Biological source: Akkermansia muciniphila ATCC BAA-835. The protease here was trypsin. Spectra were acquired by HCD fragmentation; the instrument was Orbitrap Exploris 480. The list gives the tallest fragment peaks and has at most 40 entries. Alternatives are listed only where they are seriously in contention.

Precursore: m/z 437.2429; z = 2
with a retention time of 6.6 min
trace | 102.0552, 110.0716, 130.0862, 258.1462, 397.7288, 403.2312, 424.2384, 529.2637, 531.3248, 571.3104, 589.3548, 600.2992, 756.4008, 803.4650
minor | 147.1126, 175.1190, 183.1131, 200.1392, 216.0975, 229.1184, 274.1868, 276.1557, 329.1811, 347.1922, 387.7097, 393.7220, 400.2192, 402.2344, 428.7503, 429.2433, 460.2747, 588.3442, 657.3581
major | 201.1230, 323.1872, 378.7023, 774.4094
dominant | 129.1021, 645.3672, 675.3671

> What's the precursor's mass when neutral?
The calculation (m/z − 1.00728) × 2 returns 872.471 Da.

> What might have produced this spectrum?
{"VEGGKEVR": "near certain"}

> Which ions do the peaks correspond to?
645.3672 is y6 | 201.1230 is a2 | 774.4094 is y7 | 378.7023 is y7-H2O++ | 323.1872 is y6++ | 387.7097 is y7++ | 229.1184 is b2 | 274.1868 is y2 | 588.3442 is y5 | 175.1190 is y1 | 258.1462 is a3 | 403.2312 is y3 | 102.0552 is imm. E | 756.4008 is y7-H2O | 600.2992 is b6 | 531.3248 is y4
Another precursor seems to contribute: AKSQLAEK, charge 2, m/z 437.75; its peaks: 147.1126 is y1 | 200.1392 is b2 | 276.1557 is y2 | 347.1922 is y3 | 460.2747 is y4 | 675.3671 is y6 | 803.4650 is y7